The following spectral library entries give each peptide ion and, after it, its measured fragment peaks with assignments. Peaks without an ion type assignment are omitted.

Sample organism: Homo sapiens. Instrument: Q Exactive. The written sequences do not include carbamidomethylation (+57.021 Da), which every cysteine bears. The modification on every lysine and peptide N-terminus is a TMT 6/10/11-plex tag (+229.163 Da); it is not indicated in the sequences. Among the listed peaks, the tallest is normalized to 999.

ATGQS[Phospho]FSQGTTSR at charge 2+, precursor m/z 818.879
1238.576 / 112 <y12-H3PO4>
1137.531 / 60 <y11-H3PO4>
1018.518 / 30 <b8-H3PO4>
952.449 / 36 <y9-H3PO4>
890.462 / 40 <b7-H3PO4>
883.430 / 65 <y8>
803.426 / 65 <b6-H3PO4>
769.893 / 344 <precursor-H3PO4++>
736.357 / 41 <y7>
656.357 / 125 <b5-H3PO4>
649.325 / 36 <y6>
587.336 / 94 <b4>
559.342 / 57 <a4>
521.268 / 68 <y5>
459.277 / 79 <b3>
402.255 / 130 <b2>
374.260 / 62 <a2>
363.199 / 38 <y3>
346.172 / 44 <y3-NH3>
301.208 / 346 <b1>
273.213 / 213 <a1>
262.151 / 67 <y2>
245.125 / 61 <y2-NH3>
230.171 / 999 <intact tag>
175.119 / 275 <y1>
158.093 / 107 <y1-NH3>
112.087 / 81 <imm R-NH3>
Match probability: 99%